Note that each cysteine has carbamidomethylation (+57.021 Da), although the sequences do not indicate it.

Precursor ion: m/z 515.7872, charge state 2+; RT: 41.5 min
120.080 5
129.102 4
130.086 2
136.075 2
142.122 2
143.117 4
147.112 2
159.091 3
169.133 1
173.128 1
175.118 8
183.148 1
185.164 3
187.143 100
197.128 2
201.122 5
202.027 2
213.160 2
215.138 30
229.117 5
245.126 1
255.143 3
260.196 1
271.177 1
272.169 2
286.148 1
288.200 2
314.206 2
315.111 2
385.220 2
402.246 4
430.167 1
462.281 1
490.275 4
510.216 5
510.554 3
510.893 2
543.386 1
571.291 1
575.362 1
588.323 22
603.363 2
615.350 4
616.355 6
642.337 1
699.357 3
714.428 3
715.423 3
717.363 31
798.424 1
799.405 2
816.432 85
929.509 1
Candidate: TIVEWNLR (firm)
Modified residues: none
Molecular formula: C47H75N13O13
Share of listed intensity explained: 82%
Bond coverage: 7 of 7
Protein match: Uncharacterized protein (C36B1.11, Q93345)
Protein positions: 137-144
Protein's organism: Caenorhabditis elegans
Neutral mass: 1029.560 Da
Residues whose order the peaks leave open: none
Peaks accounted for:
imm(W)	159.091
y1	175.118
internal-IV-CO	185.164
a2	187.143
b2-H2O	197.128
internal-VE-CO	201.122
internal-IV	213.160
b2	215.138
internal-VE	229.117
y2-NH3	271.177
y4-NH3++	286.148
y2	288.200
b3	314.206
y3-NH3	385.220
y3	402.246
internal-EWN	430.167
y4-NH3	571.291
y4	588.323
y5-H2O	699.357
y5	717.363
y6-H2O	798.424
y6-NH3	799.405
y6	816.432
y7	929.509

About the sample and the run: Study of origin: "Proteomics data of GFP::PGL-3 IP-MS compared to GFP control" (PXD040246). The sample originates from Caenorhabditis elegans. Conditions of this sample: material: embryos; treatment: heat stress (26 °C); extract: GFP-Trap immunoprecipitation. Proteins were digested with trypsin. Which instrument and fragmentation? Orbitrap Exploris 480 and HCD.